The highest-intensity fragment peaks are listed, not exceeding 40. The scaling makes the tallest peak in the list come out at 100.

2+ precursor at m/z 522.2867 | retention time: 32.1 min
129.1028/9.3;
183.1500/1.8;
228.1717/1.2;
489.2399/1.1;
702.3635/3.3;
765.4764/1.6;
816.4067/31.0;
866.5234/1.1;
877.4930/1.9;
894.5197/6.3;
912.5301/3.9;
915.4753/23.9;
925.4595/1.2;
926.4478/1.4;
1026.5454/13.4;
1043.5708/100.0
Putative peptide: KVNGRPLEM 99%
Mods: none
Molecular formula: C44H78N14O13S
Monoisotopic mass: 1042.5593 Da
Explained intensity: 85%
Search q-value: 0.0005
Protein's organism: Homo sapiens
Neutral mass: 1042.559 Da
Assigned peaks: 228.1717 -> b2+, 489.2399 -> y4+, 702.3635 -> y6+, 765.4764 -> b7+, 816.4067 -> y7+, 866.5234 -> a8+, 877.4930 -> b8-NH3+, 894.5197 -> b8+, 915.4753 -> y8+, 1043.5708 -> p+

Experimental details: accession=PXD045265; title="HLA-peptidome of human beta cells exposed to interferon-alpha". The sample was obtained from Homo sapiens. Immunopeptidomics of the human ECN90 beta-cell line, resting or exposed to interferon-alpha, to see how the cytokine changes the HLA class I peptide repertoire. Only interferon-alpha-treated runs are present in this subset, with biological replicates split into odd and even HPLC fractions. Sample details: strain: ECN90 beta-cell line; material: pancreatic beta cells; treatment: interferon-alpha; fraction: odd HPLC fractions pool. Digestion protocol: none (no protease). The mass spectrometer used for acquisition was Q Exactive HF.